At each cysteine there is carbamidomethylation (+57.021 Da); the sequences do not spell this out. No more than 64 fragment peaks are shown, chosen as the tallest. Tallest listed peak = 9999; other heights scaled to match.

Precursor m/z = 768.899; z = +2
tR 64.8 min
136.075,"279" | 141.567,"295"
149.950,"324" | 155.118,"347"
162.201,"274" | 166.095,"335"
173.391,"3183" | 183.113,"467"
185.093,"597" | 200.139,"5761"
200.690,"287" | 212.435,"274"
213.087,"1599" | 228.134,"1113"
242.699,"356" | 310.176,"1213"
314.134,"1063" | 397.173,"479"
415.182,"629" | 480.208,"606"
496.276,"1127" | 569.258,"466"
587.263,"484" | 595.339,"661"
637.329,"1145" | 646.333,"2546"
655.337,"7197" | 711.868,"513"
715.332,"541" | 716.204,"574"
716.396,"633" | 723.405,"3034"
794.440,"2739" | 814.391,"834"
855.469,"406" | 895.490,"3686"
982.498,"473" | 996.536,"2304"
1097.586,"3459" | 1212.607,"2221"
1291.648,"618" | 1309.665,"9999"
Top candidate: none found

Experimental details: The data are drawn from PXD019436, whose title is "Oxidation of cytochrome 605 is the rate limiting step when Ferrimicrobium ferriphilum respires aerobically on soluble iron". Sample source (organism): Ferrimicrobium acidiphilum DSM 19497. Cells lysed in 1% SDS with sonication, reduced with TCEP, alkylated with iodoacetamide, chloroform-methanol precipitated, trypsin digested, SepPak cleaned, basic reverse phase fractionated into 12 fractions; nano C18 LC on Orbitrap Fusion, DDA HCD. Sample conditions: run type: fraction series; strain: DSM 19497; material: cells; fraction: basic reverse phase fraction 07. Protease used: trypsin. Measured on Orbitrap Fusion (HCD).